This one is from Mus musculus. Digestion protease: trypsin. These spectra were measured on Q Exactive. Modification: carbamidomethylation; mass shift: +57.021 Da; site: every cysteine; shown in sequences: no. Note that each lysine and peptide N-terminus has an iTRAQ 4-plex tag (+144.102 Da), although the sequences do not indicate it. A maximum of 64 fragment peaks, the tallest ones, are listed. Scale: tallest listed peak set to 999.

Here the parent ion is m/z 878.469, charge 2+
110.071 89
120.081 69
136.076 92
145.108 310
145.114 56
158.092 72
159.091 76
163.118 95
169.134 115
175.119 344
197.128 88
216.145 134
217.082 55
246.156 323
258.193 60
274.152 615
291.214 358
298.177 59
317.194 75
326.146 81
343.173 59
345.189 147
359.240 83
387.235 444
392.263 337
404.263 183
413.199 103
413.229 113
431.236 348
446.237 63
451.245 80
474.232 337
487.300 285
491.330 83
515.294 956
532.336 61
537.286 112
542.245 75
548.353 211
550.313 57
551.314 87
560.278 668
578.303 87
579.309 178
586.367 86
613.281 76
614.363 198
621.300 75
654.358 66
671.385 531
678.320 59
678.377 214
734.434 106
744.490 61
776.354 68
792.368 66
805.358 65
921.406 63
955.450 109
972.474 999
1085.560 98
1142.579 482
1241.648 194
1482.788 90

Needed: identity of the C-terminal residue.
Arginine, written R.

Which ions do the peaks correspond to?
175.12 = y1 +R | 431.24 = y4 +AGQ | 560.28 = y5 +E | 776.35 = y7 +TD | 972.47 = y9 +PV | 1085.56 = y10 +I | 1142.58 = y11 +G | 1241.65 = y12 +V | 1482.79 = y14 +LQ | 274.15 = b1 +E | 387.24 = b2 +L | 515.29 = b3 +Q | 614.36 = b4 +V | 671.39 = b5 +G | 158.09 = y1-NH3 | 343.17 = y3-NH3 | 955.45 = y9-NH3 | 654.36 = b5-NH3 | 246.16 = a1 | 359.24 = a2 | 487.30 = a3 | 586.37 = a4 | 169.13 = int(PV-CO) | 197.13 = int(PV) | 217.08 = int(TD) | 298.18 = int(PVT) | 542.25 = int(PVTDE) | 613.28 = int(PVTDEA) | 145.11 = intact tag

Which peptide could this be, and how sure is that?
ELQVGIPVTDEAGQR (99%)

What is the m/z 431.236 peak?
m/z 431.236 is labelled y4, which refers to the last 4 residues (AGQR), charge 1+.